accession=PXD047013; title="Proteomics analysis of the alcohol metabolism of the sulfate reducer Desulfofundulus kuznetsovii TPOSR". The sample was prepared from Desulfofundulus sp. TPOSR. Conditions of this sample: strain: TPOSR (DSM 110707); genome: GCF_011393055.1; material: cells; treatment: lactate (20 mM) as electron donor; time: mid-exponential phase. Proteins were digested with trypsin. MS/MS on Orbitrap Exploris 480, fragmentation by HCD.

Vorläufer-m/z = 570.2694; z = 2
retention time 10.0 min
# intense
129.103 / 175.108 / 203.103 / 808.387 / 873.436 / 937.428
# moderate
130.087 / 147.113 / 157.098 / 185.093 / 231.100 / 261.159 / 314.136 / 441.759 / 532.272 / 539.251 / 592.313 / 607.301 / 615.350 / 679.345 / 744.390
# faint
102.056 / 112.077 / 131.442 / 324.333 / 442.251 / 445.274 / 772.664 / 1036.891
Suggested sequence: TTEESM(+15.99)ALNK 0.99
Modifications: oxidation on M6; Molecular formula: C45H78N12O20S; Monoisotopic mass: 1138.5176 Da; Precursor mass error: +5.8 ppm; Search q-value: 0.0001; Source protein: Metallo-beta-lactamase family protein (SAMN02745219_00658, A0A1M6CFG6); Neutral mass: 1138.524 Da
Fragment matches: 147.113 y1; 261.159 y2; 445.274 y4; 592.313 y5; 679.345 y6; 808.387 y7; 937.428 y8; 203.103 b2; 129.103 y1-H2O; 130.087 y1-NH3; 615.350 y6-CH4SO; 744.390 y7-CH4SO; 873.436 y8-CH4SO; 185.093 b2-H2O; 314.136 b3-H2O; 175.108 a2; 231.100 internal TE; 102.056 imm E